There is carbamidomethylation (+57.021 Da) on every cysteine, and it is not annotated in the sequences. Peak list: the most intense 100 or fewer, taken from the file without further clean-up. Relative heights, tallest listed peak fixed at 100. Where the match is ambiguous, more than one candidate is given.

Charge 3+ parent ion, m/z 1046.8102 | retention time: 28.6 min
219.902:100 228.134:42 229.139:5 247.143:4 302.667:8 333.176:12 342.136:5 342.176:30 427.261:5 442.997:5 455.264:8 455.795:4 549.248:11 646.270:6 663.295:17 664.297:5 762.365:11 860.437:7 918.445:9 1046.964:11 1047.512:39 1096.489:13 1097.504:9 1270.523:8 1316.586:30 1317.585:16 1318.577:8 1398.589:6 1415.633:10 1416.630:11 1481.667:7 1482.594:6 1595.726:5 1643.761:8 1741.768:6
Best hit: VQNLCGDDTADHAVNIVGYGNYVNSEGEK
Reliability: 0.90
Formula: C131H200N38O50S | Calculated mass: 3137.3996 Da | Error: +2.9 ppm | Bond coverage: 10 of 28 | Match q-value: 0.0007 | Taxon: Plasmodium falciparum | Neutral mass: 3137.409 Da | Stretches of unproven order: V1-Q2, C5-I16, G18-Y19, G20-Y22, S25-E26, G27-K29
Annotation: 228.13 b2, 229.14 b2 13C, 333.18 y3, 342.18 b3, 455.26 b4, 549.25 y5, 646.27 y6-NH3, 663.30 y6, 664.30 y6 13C, 762.37 y7, 1096.49 y10, 1316.59 y12, 1317.59 y12 13C, 1318.58 y12 13C2, 1398.59 y13-NH3, 1415.63 y13, 1416.63 y13 13C

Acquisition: Sample origin: Plasmodium falciparum 3D7. Sample conditions: material: asexual blood-stage parasites (saponin-isolated); genotype: PfCullin-2-cDDHA knock-in (HA-tagged); treatment: bait PfCullin-2-HA; extract: anti-HA immunoprecipitate. Enzymatic digestion was performed using trypsin. Precursors were fragmented using HCD; instrument: Q Exactive HF.